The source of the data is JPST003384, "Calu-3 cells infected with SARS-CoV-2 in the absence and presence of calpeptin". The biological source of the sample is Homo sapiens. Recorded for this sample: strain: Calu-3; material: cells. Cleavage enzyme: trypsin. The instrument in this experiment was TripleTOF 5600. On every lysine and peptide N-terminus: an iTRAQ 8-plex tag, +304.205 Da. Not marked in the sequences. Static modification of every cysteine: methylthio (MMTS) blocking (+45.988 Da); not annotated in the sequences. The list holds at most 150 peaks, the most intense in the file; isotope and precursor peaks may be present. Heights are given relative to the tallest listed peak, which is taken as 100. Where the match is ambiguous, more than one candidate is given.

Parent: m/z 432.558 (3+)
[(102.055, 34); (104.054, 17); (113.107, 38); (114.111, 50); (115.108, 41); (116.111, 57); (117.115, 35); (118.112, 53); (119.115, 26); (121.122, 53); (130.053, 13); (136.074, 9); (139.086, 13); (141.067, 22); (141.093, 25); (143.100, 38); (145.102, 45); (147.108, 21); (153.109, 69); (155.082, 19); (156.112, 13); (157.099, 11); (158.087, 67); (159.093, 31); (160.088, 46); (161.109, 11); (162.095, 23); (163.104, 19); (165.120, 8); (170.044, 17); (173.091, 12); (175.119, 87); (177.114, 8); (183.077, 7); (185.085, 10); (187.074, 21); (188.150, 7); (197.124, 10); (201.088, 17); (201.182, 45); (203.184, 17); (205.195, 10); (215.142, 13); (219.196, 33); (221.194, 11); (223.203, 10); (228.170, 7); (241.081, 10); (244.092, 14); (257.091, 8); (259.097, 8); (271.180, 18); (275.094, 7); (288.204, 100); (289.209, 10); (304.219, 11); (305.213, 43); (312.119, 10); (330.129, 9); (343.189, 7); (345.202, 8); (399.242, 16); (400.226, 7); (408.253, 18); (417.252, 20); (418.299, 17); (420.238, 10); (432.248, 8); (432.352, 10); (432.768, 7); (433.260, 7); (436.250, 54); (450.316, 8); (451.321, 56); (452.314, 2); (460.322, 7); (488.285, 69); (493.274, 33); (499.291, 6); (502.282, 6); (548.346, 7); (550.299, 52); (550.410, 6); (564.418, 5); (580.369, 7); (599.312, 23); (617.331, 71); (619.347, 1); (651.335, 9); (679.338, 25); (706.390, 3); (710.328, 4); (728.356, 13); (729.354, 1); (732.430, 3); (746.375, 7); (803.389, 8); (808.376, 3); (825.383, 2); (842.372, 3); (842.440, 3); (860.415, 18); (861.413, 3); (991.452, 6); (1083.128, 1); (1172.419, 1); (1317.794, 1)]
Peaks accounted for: 175.119 -> y1 +R, 288.204 -> y2 +I, 417.252 -> y3 +E, 488.285 -> y4 +A, 617.331 -> y5 +E, 746.375 -> y6 +E, 803.389 -> y7 +G, 860.415 -> y8 +G, 436.250 -> b1 +M, 493.274 -> b2 +G, 550.299 -> b3 +G, 679.338 -> b4 +E, 808.376 -> b5 +E, 271.180 -> y2-NH3, 399.242 -> y3-H2O, 400.226 -> y3-NH3, 599.312 -> y5-H2O, 728.356 -> y6-H2O, 408.253 -> a1, 244.092 -> int. GGE, 312.119 -> int. EEA-H2O, 330.129 -> int. EEA, 102.055 -> E immonium, 104.054 -> M immonium, 305.213 -> tag ion, 113.107 -> tag reporter, 114.111 -> tag reporter, 115.108 -> tag reporter, 116.111 -> tag reporter, 117.115 -> tag reporter, 118.112 -> tag reporter, 119.115 -> tag reporter, 121.122 -> tag reporter, 289.209 -> y2 iso1, 729.354 -> y6-H2O iso1, 861.413 -> y8 iso1
Suggested sequence: MGGEEAEIR
Posterior probability: 0.99
Competing matches: nothing close
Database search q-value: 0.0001; Protein match: ATP-dependent RNA helicase A (DHX9, Q08211); Species: Homo sapiens; Observed mass: 1294.652 Da